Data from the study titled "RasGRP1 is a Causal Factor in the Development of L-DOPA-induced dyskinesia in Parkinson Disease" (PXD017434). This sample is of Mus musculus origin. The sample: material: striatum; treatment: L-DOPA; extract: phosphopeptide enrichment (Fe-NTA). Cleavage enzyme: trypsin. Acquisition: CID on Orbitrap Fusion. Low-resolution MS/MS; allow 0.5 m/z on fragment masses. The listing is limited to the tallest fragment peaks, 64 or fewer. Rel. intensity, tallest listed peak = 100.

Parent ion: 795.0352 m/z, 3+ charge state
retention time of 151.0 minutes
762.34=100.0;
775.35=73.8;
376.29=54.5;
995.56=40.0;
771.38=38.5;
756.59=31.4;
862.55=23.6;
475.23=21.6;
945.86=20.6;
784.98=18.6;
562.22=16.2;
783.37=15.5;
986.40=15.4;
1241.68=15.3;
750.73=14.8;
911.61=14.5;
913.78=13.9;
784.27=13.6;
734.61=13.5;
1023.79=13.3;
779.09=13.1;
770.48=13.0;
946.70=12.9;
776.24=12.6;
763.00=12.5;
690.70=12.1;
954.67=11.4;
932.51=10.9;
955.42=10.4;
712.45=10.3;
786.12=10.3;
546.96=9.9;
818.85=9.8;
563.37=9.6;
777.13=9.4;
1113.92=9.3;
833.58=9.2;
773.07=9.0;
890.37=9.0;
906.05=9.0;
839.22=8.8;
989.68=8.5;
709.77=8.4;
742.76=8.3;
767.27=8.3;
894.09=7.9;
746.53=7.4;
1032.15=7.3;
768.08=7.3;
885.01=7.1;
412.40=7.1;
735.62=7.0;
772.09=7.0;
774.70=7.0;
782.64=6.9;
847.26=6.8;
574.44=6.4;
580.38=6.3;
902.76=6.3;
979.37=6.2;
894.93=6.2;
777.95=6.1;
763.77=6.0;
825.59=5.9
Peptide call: [+229.1629]-C[+57.0215]LAC[+57.0215]TGMSMS[+79.9663]LDGQSVK[+229.1629]
Probability correct: 60%
Not ruled out: [+229.1629]-C[+57.0215]LAC[+57.0215]TGMS[+79.9663]MSLDGQSVK[+229.1629], probability 30%
The doubt is over which residue is modified.
Organism: Mus musculus | Measured neutral mass: 2382.084 Da
Assignments (best match): 762.34 precursor-H3PO4(3+) | 376.29 y1 | 995.56 b16-H2O(2+) or a7 | 862.55 y6 | 475.23 y2 or a2 | 1241.68 b9 | 911.61 b14(2+) | 690.70 y4 | 712.45 b11-H3PO4(2+) | 546.96 b8-H2O(2+) | 818.85 b12(2+) | 746.53 y11(2+) | 847.26 b13(2+) | 574.44 b3 | 825.59 y13(2+)